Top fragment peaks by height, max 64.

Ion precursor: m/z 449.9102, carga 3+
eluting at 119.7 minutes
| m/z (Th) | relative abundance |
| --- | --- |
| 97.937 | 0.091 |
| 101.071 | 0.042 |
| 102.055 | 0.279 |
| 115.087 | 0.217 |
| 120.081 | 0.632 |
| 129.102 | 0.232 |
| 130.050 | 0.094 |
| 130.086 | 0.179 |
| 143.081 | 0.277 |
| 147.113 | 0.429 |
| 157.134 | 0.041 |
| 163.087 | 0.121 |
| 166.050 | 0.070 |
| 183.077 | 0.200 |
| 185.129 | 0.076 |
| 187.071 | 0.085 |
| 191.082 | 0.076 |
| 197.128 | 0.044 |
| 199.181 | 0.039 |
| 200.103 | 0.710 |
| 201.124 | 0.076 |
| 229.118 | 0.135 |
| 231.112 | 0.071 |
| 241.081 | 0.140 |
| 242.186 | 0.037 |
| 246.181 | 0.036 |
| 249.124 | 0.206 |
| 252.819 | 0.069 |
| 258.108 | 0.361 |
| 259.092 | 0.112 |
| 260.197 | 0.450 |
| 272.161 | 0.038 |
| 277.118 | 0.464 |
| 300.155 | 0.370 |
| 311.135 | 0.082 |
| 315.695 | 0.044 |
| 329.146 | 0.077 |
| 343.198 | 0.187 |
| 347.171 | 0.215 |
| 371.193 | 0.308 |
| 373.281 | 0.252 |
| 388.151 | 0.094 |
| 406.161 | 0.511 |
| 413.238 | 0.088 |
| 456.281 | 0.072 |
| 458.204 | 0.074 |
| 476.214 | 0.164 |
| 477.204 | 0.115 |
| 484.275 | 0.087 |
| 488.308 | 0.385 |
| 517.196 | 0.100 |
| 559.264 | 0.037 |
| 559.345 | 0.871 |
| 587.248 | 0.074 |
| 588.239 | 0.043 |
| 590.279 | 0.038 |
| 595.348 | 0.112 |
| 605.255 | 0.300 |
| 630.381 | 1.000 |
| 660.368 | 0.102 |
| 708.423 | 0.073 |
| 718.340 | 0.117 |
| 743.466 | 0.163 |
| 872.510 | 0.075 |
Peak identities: 147.113 (y1), 260.197 (y2), 373.281 (y3), 488.308 (y4), 559.345 (y5), 630.381 (y6), 315.695 (y6^2), 743.466 (y7), 872.510 (y8), 200.103 (b2), 347.171 (b3), 476.214 (b4), 605.255 (b5), 718.340 (b6), 129.102 (y1-18), 130.086 (y1-17), 242.186 (y2-18), 183.077 (b2-17), 458.204 (b4-18), 587.248 (b5-18), 115.087 (int. AA-28), 143.081 (int. AA), 157.134 (int. LA-28), 185.129 (int. LA), 187.071 (int. AD), 201.124 (int. DL-28), 229.118 (int. DL), 241.081 (int. EE-18), 249.124 (int. FE-28), 258.108 (int. AAD), 259.092 (int. EE), 277.118 (int. FE), 300.155 (int. ADL), 371.193 (int. LAAD), 388.151 (int. FEE-18), 406.161 (int. FEE), 413.238 (int. ADLL), 101.071 (Imm-Q), 102.055 (Imm-E), 120.081 (Imm-F)
Proposed sequence: AQFEELAADLLK
Confidence: 0.99
Lower-ranked matches: n/a
Calculated mass: 1346.7082 Da; Share of listed intensity explained: 85%; Bonds covered: 10 of 11; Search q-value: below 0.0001; Measured neutral mass: 1346.709 Da; Order not shown by the fragments: A1-Q2

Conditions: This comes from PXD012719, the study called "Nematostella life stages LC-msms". The specimen is from Nematostella vectensis. Proteolytic enzyme: trypsin. Note that the data were acquired on Q Exactive with HCD fragmentation.